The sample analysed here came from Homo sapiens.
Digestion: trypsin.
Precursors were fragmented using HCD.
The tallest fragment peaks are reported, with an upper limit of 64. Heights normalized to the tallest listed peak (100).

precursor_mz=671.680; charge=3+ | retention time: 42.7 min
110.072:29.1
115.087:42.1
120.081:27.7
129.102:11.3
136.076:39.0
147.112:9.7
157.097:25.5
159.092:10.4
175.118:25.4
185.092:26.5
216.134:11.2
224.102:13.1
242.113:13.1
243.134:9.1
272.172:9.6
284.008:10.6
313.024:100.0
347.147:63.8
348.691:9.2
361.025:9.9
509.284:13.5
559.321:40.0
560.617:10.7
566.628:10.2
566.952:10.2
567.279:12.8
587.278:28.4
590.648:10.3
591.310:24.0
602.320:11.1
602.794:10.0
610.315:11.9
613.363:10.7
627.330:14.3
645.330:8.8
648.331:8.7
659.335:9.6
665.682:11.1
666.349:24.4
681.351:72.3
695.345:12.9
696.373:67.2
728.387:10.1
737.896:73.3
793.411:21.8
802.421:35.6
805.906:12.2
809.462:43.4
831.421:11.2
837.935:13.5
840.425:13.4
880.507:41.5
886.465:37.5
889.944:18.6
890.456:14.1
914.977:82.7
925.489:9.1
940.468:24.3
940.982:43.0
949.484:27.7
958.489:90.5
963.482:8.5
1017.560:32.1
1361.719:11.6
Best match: PSGPAELGTWHALHSVTPR (secure, 99%)
Mods: none; Share of listed intensity explained: 60%; Backbone bonds with an ion: 15 of 18; Species: Homo sapiens; Residues the ladder does not order: G8-T9, S15-T17
Peak assignments:
110.072:29.1 "Imm-H"
115.087:42.1 "none"
120.081:27.7 "none"
129.102:11.3 "none"
136.076:39.0 "none"
147.112:9.7 "none"
157.097:25.5 "a2"
159.092:10.4 "Imm-W"
175.118:25.4 "y1"
185.092:26.5 "b2"
216.134:11.2 "none"
224.102:13.1 "b3-H2O"
242.113:13.1 "b3"
243.134:9.1 "int. EL"
272.172:9.6 "y2"
284.008:10.6 "none"
313.024:100.0 "none"
347.147:63.8 "none"
348.691:9.2 "y6^2+"
361.025:9.9 "none"
509.284:13.5 "y9^2+"
559.321:40.0 "y5"
560.617:10.7 "none"
566.628:10.2 "none"
566.952:10.2 "none"
567.279:12.8 "b11^2+"
587.278:28.4 "none"
590.648:10.3 "none"
591.310:24.0 "y16^3+"
602.320:11.1 "y10^2+"
602.794:10.0 "b12^2+"
610.315:11.9 "y17^3+"
613.363:10.7 "none"
627.330:14.3 "none"
645.330:8.8 "none"
648.331:8.7 "none"
659.335:9.6 "b13^2+"
665.682:11.1 "prec-H2O^3+"
666.349:24.4 "none"
681.351:72.3 "y12^2+"
695.345:12.9 "none"
696.373:67.2 "y6"
728.387:10.1 "none"
737.896:73.3 "y13^2+"
793.411:21.8 "y14-H2O^2+"
802.421:35.6 "y14^2+"
805.906:12.2 "none"
809.462:43.4 "y7"
831.421:11.2 "none"
837.935:13.5 "y15^2+"
840.425:13.4 "none"
880.507:41.5 "y8"
886.465:37.5 "y16^2+"
889.944:18.6 "none"
890.456:14.1 "none"
914.977:82.7 "y17^2+"
925.489:9.1 "none"
940.468:24.3 "none"
940.982:43.0 "none"
949.484:27.7 "y18-H2O^2+"
958.489:90.5 "y18^2+"
963.482:8.5 "none"
1017.560:32.1 "y9"
1361.719:11.6 "y12"